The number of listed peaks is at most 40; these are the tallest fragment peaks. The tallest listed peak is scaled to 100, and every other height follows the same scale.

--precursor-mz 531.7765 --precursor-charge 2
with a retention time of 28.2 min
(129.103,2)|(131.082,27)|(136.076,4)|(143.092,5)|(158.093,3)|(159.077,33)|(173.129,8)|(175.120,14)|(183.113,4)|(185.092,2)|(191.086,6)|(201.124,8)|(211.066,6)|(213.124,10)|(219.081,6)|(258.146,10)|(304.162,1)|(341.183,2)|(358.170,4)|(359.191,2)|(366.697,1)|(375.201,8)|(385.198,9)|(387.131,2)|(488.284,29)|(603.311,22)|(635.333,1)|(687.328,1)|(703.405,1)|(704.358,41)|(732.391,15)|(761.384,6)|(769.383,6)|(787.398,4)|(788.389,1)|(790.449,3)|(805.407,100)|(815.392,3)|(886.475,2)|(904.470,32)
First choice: SAVTTDLAER
Est. probability: 99%
PTMs: none; Molecular formula: C43H75N13O18; Intensity explained: 79%; Backbone bonds with an ion: 8 of 9; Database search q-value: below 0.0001; Neutral mass: 1061.538 Da; Order not fixed by the main ion series: S1-A2
Fragment assignments:
m/z 175.120: y1
m/z 304.162: y2
m/z 375.201: y3
m/z 488.284: y4
m/z 603.311: y5
m/z 704.358: y6
m/z 805.407: y7
m/z 904.470: y8
m/z 159.077: b2
m/z 258.146: b3
m/z 359.191: b4
m/z 158.093: y1-NH3
m/z 358.170: y3-NH3
m/z 687.328: y6-NH3
m/z 787.398: y7-H2O
m/z 341.183: b4-H2O
m/z 131.082: a2
m/z 173.129: internal-VT-CO
m/z 183.113: internal-VT-H2O
m/z 201.124: internal-VT

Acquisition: Derived from Brucella abortus. Protease: trypsin. The mass spectrometer used for acquisition was Q Exactive.